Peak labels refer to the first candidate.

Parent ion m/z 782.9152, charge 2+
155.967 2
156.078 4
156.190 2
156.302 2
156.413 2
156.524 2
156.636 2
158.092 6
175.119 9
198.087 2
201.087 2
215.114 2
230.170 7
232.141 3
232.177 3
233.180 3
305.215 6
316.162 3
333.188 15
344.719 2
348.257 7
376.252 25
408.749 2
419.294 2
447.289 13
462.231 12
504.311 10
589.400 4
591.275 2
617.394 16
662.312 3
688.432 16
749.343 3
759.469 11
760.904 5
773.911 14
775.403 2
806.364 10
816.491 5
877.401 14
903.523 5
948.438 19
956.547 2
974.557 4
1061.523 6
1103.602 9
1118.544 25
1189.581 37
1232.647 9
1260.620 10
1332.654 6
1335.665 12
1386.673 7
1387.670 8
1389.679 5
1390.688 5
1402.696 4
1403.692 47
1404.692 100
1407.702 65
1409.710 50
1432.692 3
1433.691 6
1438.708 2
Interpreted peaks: 175.119: y1, 232.141: y2, 333.188: y3, 462.231: y4, 591.275: y5, 662.312: y6, 749.343: y7, 806.364: y8, 877.401: y9, 948.438: y10, 1061.523: y11, 1118.544: y12, 1189.581: y13, 376.252: b1, 447.289: b2, 504.311: b3, 617.394: b4, 688.432: b5, 759.469: b6, 816.491: b7, 903.523: b8, 974.557: b9, 1103.602: b10, 1232.647: b11, 158.092: y1-NH3, 215.114: y2-NH3, 316.162: y3-NH3, 956.547: b9-H2O, 348.257: a1, 419.294: a2, 589.400: a4, 773.911: precursor-H2O 2+, 201.087: internal AE, 305.215: cleaved tag
Peptide candidates:
1) [+304.2071]-AAGLAAGSAEETGR (high)
Modifications: a TMTpro tag on the N-terminus
Formula: C58[13C]7H110N18[15N]2O24
Monoisotopic mass: 1563.8177 Da
Error: -1.2 ppm
Explained intensity: 47%
Backbone bonds with an ion: 13 of 13
Measured neutral mass: 1563.816 Da
Peptide ends: one end was not made by the enzyme
Order not shown by the fragments: none

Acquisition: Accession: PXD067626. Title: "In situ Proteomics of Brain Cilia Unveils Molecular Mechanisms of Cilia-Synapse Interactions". The biological material was derived from Mus musculus. Experimental condition: extract: streptavidin-enriched biotinylated proteins; fraction: fraction 3. For digestion, trypsin was used. Fragmentation method: HCD.